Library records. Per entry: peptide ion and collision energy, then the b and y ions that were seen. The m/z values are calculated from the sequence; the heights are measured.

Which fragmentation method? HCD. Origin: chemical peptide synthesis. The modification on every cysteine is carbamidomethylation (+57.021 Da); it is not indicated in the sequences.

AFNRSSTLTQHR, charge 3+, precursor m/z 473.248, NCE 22
156.593 [0.02] y2 2+
175.119 [0.09] y1
219.113 [0.09] b2
220.622 [0.05] y3 2+
271.146 [0.32] y4 2+
312.178 [0.19] y2
327.688 [0.19] y5 2+
378.212 [0.13] y6 2+
382.688 [0.09] b7 2+
439.230 [0.14] b8 2+
440.236 [0.43] y3
489.257 [0.02] b4
489.754 [0.14] b9 2+
541.284 [1.00] y4
543.294 [0.02] y9 2+
553.783 [0.02] b10 2+
576.289 [0.02] b5
600.316 [0.81] y10 2+
622.313 [0.07] b11 2+
654.368 [0.25] y5
663.321 [0.12] b6
673.850 [0.20] y11 2+
755.416 [0.06] y6
764.369 [0.44] b7
877.453 [0.21] b8
978.500 [0.02] b9

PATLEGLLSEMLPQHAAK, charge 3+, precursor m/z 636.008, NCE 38
147.113 [0.17] y1
169.097 [0.17] b2
270.145 [0.19] b3
289.187 [0.09] y3
326.182 [0.16] y6 2+
426.246 [0.26] y4
512.271 [0.12] b5
554.305 [0.07] y5
569.293 [0.22] b6
651.357 [1.00] y6
682.377 [0.26] b7
764.441 [0.15] y7
795.461 [0.14] b8
895.482 [0.24] y8
1111.556 [0.21] y10

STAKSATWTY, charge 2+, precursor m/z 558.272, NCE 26
182.081 [1.00] y1
189.087 [0.18] b2
283.129 [1.00] y2
324.172 [0.01] b7 2+
388.219 [0.06] b4
417.211 [0.13] b8 2+
467.735 [0.17] b9 2+
469.208 [0.06] y3
475.251 [0.04] b5
546.288 [0.14] b6
570.256 [0.03] y4
647.336 [0.34] b7
833.415 [0.81] b8
856.420 [0.05] y7
927.457 [0.23] y8
934.463 [0.44] b9

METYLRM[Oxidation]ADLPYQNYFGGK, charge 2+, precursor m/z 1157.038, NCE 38
147.113 [0.23] y1
204.134 [0.39] y2
261.090 [0.25] b2
261.156 [1.00] y3
362.138 [0.14] b3
408.224 [0.82] y4
571.287 [0.34] y5
638.285 [0.05] b5
685.330 [0.20] y6
794.387 [0.19] b6
813.389 [0.07] y7
1073.505 [0.23] y9
1127.486 [0.54] b9
1186.589 [0.05] y10
1240.570 [0.40] b10

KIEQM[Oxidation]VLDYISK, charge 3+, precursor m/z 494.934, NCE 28
147.113 [0.23] y1
234.145 [0.31] y2
242.186 [0.06] b2
250.147 [0.10] b4 2+
323.665 [0.73] b5 2+
347.229 [0.14] y3
369.705 [0.10] y6 2+
371.229 [0.05] b3
373.199 [0.04] b6 2+
429.741 [0.01] b7 2+
499.287 [0.55] b4
510.292 [0.28] y4
625.319 [0.96] y5
625.328 [0.96] b10 2+
646.323 [0.66] b5
668.844 [0.01] b11 2+
677.850 [0.03] y11 2+
738.403 [1.00] y6
745.391 [0.38] b6
837.472 [0.21] y7
858.475 [0.01] b7
973.502 [0.04] b8
1136.566 [0.03] b9

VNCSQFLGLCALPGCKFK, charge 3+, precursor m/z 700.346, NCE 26
147.113 [0.14] y1
214.119 [0.37] b2
368.694 [0.15] y6 2+
374.149 [0.20] b3
540.770 [0.06] y9 2+
625.823 [0.25] y11 2+
639.328 [0.05] y5
682.365 [0.37] y12 2+
736.381 [0.82] y6
755.899 [0.39] y13 2+
819.928 [0.25] y14 2+
863.444 [0.75] y15 2+
906.414 [0.07] b8
920.502 [0.07] y8
943.460 [1.00] y16 2+
1000.481 [0.35] y17 2+
1080.533 [0.19] y9
1250.638 [0.15] y11

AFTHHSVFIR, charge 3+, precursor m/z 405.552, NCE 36
175.119 [0.56] y1
219.113 [0.07] b2
288.203 [0.14] y2
379.719 [0.26] y6 2+
435.271 [0.33] y3
448.248 [0.11] y7 2+
534.340 [0.21] y4
621.372 [0.85] y5
758.431 [1.00] y6
895.490 [0.03] y7

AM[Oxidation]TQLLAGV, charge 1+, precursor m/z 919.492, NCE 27
219.080 [0.17] b2
448.186 [0.32] b4
561.270 [0.85] b5
674.354 [1.00] b6
745.391 [0.74] b7
802.413 [0.30] b8

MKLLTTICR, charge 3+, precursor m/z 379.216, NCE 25
168.078 [0.01] y2 2+
175.119 [0.09] y1
224.620 [0.11] y3 2+
243.659 [0.01] b4 2+
260.143 [0.05] b2
275.144 [0.07] y4 2+
294.183 [0.02] b5 2+
325.668 [0.02] y5 2+
335.150 [1.00] y2
344.707 [0.01] b6 2+
373.227 [0.03] b3
448.234 [0.80] y3
486.311 [0.07] b4
502.800 [0.18] y8 2+
549.281 [0.62] y4
587.359 [0.05] b5
650.329 [0.11] y5
688.406 [0.07] b6
763.413 [0.05] y6
876.497 [0.03] y7

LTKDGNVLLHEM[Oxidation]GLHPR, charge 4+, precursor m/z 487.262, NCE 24
205.119 [0.02] y3 2+
215.139 [0.18] b2
272.172 [0.19] y2
315.166 [0.01] b6 2+
331.496 [0.13] y8 3+
363.689 [0.03] y6 2+
364.701 [0.09] b7 2+
369.191 [0.09] y9 3+
406.885 [0.10] y10 3+
409.231 [0.13] y3
421.243 [0.06] b8 2+
428.211 [0.07] y7 2+
439.908 [0.03] y11 3+
458.261 [0.03] b4
496.740 [0.69] y8 2+
496.930 [0.05] y13 3+
535.272 [0.17] y14 3+
553.282 [0.79] y9 2+
558.959 [0.08] b15 3+
577.970 [1.00] y15 3+
579.336 [0.02] y5
609.824 [0.50] y10 2+
610.835 [0.12] b11 2+
611.653 [0.87] y16 3+
629.325 [0.18] b6
659.358 [0.07] y11 2+
712.864 [0.10] b13 2+
716.380 [0.02] y12 2+
726.372 [0.02] y6
728.394 [0.26] b7
744.891 [0.04] y13 2+
769.406 [0.02] b14 2+
802.404 [0.17] y14 2+
841.478 [0.11] b8
855.414 [0.02] y7
954.562 [0.02] b9